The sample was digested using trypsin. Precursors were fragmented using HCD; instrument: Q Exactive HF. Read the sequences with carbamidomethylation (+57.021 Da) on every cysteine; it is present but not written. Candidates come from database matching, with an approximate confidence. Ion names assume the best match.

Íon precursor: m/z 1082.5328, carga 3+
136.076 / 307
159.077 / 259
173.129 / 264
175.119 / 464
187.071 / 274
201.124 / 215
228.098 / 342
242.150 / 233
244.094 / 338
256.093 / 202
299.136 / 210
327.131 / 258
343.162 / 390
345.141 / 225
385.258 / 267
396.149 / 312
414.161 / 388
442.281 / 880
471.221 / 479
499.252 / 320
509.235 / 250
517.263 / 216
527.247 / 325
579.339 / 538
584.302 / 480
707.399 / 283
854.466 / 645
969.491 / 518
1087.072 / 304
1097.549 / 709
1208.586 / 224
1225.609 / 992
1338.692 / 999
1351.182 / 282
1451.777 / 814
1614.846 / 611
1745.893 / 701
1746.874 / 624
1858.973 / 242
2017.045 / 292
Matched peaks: y1+ at 175.119, y3+ at 385.258, y4+ at 442.281, y5+ at 579.339, y6+ at 707.399, y7+ at 854.466, y8+ at 969.491, y9+ at 1097.549, y10+ at 1225.609, y11+ at 1338.692, y12+ at 1451.777, y13+ at 1614.846, y14+ at 1745.893, y15+ at 1858.973, y17+ at 2017.045, y19++ at 1087.072, y25++ at 1351.182, b2+ at 187.071, b3+ at 244.094, b4+ at 345.141, y10-NH3+ at 1208.586, b4-H2O+ at 327.131, b5-H2O+ at 414.161, b6-H2O+ at 527.247, a2+ at 159.077, internal SL-CO at 173.129, internal SL at 201.124, internal LQ at 242.150, internal DGIG at 343.162, imm(Y) at 136.076
Best match: ADGTSLGADDGIGVSAIMYLLQQDFQHGPIR
How sure: very high, 99%
PTMs: none; Precursor mass error: -1.8 ppm; Cleavages seen: 20 of 30; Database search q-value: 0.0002; Observed mass: 3244.577 Da; Residues the ladder does not order: A1-D2, S5-L6, G7-I12, G13-V14, S15-A16, P29-I30